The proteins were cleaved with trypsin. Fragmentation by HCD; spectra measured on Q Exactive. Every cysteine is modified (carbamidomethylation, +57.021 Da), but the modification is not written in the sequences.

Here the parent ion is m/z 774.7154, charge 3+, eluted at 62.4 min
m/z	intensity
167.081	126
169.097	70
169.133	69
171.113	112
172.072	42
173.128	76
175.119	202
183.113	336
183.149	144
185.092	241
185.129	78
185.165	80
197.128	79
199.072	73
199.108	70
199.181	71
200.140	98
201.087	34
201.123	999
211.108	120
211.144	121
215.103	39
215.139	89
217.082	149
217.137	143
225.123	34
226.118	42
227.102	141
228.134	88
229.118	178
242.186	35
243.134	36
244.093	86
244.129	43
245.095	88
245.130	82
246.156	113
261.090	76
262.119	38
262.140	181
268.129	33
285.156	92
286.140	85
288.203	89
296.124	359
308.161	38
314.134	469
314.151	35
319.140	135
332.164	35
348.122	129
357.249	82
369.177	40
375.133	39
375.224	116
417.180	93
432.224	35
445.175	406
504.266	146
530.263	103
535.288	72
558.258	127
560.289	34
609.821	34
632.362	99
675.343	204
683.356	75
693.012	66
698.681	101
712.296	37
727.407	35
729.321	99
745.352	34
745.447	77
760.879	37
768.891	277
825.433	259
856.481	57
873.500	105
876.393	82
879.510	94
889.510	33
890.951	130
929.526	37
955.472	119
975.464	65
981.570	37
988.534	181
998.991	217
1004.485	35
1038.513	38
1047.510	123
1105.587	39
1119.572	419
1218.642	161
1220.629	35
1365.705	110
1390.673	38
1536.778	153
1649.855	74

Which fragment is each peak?
201.123 a2+, 211.108 b2-H2O+, 229.118 b2+, 244.129 y2-H2O+, 262.140 y2+, 285.156 internal IGN, 296.124 internal PSE-H2O, 308.161 b3-H2O+, 314.134 internal PSE, 319.140 internal GNF, 348.122 internal SEM, 375.133 internal MDQ, 375.224 y3+, 432.224 internal IGNF, 445.175 internal PSEM, 504.266 y4+, 558.258 internal PSEMI, 560.289 y9++, 609.821 y10++, 632.362 y5+, 683.356 y11++, 698.681 y18+++, 745.447 y6+, 768.891 y13++, 825.433 y14++, 856.481 y7-NH3+, 873.500 y7+, 890.951 y15++, 955.472 y16++, 988.534 y8+, 998.991 y17++, 1038.513 y18-H2O++, 1047.510 y18++, 1119.572 y9+, 1218.642 y10+, 1365.705 y11+, 1536.778 y13+, 1649.855 y14+

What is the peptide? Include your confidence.
EVPSEMIGNFVMDQLKELDK
How sure: 0.99